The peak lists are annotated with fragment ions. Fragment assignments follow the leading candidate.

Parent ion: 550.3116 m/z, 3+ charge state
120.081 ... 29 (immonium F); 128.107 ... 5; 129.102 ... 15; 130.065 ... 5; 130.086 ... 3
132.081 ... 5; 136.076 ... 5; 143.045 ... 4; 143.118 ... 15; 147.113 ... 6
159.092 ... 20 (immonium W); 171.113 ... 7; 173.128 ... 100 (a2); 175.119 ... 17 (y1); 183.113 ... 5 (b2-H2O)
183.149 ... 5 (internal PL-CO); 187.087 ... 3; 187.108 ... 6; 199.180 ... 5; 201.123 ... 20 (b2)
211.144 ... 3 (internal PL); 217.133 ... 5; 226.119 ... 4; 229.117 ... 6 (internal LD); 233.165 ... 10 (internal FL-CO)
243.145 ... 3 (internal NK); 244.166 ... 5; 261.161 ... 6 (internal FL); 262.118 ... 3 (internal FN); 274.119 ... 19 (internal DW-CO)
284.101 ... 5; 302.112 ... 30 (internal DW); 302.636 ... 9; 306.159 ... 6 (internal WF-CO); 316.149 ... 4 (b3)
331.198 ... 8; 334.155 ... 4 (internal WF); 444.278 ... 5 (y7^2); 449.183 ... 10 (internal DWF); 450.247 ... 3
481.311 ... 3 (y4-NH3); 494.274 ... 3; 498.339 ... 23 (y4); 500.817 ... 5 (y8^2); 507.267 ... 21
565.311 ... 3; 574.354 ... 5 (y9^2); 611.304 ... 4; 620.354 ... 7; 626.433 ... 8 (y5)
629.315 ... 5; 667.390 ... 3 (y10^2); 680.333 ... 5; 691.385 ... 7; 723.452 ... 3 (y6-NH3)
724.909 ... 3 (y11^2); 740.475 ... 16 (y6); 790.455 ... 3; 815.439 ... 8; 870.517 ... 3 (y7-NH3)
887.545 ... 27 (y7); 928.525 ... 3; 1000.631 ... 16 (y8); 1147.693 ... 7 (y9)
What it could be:
- SLDWFLFNKPLIR: confident
Mods: none
Calculated monoisotopic mass: 1647.9137 Da
Explained intensity: 69%
Measured neutral mass: 1647.913 Da

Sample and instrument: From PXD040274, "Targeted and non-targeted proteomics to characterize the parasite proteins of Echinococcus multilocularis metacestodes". Species of origin: Echinococcus multilocularis. Conditions of this sample: material: metacestode vesicle tissue; method: nanoLC C18, Q Exactive, data-dependent label-free. Digest: trypsin. Fragmentation method: HCD.